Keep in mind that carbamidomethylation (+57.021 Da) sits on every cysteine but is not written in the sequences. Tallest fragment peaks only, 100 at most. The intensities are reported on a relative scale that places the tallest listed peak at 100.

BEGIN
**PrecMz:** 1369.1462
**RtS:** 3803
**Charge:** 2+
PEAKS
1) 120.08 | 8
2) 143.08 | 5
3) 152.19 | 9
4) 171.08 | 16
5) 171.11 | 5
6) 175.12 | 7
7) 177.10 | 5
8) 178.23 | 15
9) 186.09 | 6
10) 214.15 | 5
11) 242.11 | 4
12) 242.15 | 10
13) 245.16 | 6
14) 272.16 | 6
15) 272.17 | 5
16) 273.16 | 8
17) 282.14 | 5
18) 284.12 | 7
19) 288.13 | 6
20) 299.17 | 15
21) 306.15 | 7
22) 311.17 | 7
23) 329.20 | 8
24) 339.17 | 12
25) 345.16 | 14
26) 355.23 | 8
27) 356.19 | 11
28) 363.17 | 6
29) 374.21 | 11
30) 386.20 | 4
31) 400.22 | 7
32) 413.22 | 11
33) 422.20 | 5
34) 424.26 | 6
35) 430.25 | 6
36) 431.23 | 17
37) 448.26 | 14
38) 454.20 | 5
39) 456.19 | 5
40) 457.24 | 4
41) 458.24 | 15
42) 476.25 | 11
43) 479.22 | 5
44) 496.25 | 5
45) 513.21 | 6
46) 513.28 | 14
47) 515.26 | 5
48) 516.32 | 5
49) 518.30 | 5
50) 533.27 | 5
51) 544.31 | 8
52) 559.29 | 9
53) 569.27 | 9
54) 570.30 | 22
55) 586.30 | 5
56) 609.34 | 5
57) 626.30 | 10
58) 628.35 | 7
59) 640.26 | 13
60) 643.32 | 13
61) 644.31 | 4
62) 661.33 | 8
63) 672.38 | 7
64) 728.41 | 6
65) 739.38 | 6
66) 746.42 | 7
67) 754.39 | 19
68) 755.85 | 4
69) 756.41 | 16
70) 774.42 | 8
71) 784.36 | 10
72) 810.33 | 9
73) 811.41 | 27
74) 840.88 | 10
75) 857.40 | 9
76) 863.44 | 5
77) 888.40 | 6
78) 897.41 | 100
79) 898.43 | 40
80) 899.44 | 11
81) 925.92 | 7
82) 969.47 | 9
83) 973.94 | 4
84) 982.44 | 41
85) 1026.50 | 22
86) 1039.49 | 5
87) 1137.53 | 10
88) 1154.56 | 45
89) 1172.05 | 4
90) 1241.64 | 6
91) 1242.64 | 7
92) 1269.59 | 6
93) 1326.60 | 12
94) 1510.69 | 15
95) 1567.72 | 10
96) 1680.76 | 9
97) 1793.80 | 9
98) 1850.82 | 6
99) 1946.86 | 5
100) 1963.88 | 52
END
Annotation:
175.12  y1+
272.17  y2+
329.20  y3+
513.28  y5+
570.30  y6+
754.39  y8+
811.41  y9+
969.47  y11+
1026.50  y12+
1154.56  y13+
1269.59  y14+
1326.60  y15+
1510.69  y17+
755.85  y17++
1567.72  y18+
784.36  y18++
1680.76  y19+
840.88  y19++
1793.80  y20+
897.41  y20++
1850.82  y21+
925.92  y21++
1963.88  y22+
982.44  y22++
306.15  b3+
363.17  b4+
476.25  b5+
661.33  b7+
774.42  b8+
496.25  y5-NH3+
1137.53  y13-NH3+
888.40  y20-H2O++
1946.86  y22-NH3+
288.13  b3-H2O+
345.16  b4-H2O+
458.24  b5-H2O+
586.30  b6-H2O+
643.32  b7-H2O+
756.41  b8-H2O+
177.10  a2+
448.26  a5+
746.42  a8+
143.08  int P[Oxidation]G-CO
171.08  int P[Oxidation]G
171.11  int GL
186.09  int QG
214.15  int LQ-CO
242.11  int GPS
242.15  int LQ
284.12  int P[Oxidation]GP[Oxidation]
299.17  int GLQ
339.17  int P[Oxidation]AGP
356.19  int GLQG
400.22  int TGLQ
454.20  int P[Oxidation]GP[Oxidation]P[Oxidation]G
120.08  immonium F
Peptide: GFTGLQGLP[Oxidation]GP[Oxidation]P[Oxidation]GPSGDQGASGP[Oxidation]AGPSGPR
Probability: 75%
Measured neutral mass: 2736.278 Da

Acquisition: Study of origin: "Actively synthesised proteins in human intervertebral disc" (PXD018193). Organism(s): Homo sapiens. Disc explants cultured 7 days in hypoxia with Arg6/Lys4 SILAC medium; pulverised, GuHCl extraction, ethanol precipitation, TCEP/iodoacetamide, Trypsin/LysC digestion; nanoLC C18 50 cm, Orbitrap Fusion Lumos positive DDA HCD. Conditions of this sample: material: nucleus pulposus; clinical group: adolescent idiopathic scoliosis (young, non-degenerated); treatment: ex vivo explant culture with heavy arginine and lysine in hypoxia (1% oxygen); time: 7 days; medium: arginine- and lysine-free alpha-MEM with 10% dialysed FBS, Arg6 and Lys4. Proteins were proteolysed with trypsin. Instrument used: Orbitrap Fusion Lumos. Fragmentation used: HCD.